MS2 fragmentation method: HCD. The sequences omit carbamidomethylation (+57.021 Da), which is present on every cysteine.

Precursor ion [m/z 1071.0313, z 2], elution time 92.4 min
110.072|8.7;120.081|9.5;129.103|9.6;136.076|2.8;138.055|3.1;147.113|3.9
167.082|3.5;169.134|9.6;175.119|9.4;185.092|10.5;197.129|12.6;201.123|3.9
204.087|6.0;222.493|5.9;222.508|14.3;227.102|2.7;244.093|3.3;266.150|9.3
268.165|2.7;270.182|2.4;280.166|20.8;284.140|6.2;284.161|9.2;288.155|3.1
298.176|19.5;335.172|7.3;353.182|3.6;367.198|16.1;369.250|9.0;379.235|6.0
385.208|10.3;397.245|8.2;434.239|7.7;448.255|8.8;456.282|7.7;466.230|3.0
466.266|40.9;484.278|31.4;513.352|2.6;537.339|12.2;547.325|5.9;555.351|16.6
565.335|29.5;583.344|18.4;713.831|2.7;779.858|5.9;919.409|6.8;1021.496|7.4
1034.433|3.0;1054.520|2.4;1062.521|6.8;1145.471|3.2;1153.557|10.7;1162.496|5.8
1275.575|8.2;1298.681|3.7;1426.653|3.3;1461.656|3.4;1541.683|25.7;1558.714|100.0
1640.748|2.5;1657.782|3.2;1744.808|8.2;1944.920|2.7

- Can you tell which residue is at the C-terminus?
  N = asparagine.

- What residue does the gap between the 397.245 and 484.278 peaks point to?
  The difference is 87.033, which corresponds to serine (S), residue mass 87.032.

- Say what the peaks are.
  internal-PS-H2O 167.082 | a_2 169.134 | internal-PS 185.092 | b_2 197.129 | internal-SL 201.123 | y_2-H2O 244.093 | b_3-H2O 266.150 | internal-PSL-H2O 280.166 | internal-PW 284.140 | b_3 284.161 | internal-SLS 288.155 | internal-PSL 298.176 | a_4 369.250 | b_4-H2O 379.235 | internal-PSLS 385.208 | b_4 397.245 | a_5 456.282 | b_5-H2O 466.266 | b_5 484.278 | a_6 555.351 | b_6-H2O 565.335 | b_6 583.344 | y_13++ 779.858 | y_8 919.409 | y_18++ 1021.496 | y_9 1034.433 | p-NH3++ 1062.521 | y_10-NH3 1145.471 | y_10 1162.496 | y_11 1275.575 | y_12 1461.656 | y_13-NH3 1541.683 | y_13 1558.714 | y_14-NH3 1640.748 | y_14 1657.782 | y_15 1744.808 | y_17 1944.920

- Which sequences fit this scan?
  - VPSLSVPWLQDRIEDSGEN | confident, 99%

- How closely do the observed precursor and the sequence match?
  The calculated m/z comes out at 1071.0291, for an error of +2.0 ppm.

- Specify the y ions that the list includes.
  y8, y9, y10, y11, y12, y13, y14, y15, y17 and y18.

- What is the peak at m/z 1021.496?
  m/z 1021.496 = y_18++; the last 18 residues (PSLSVPWLQDRIEDSGEN), charge 2+.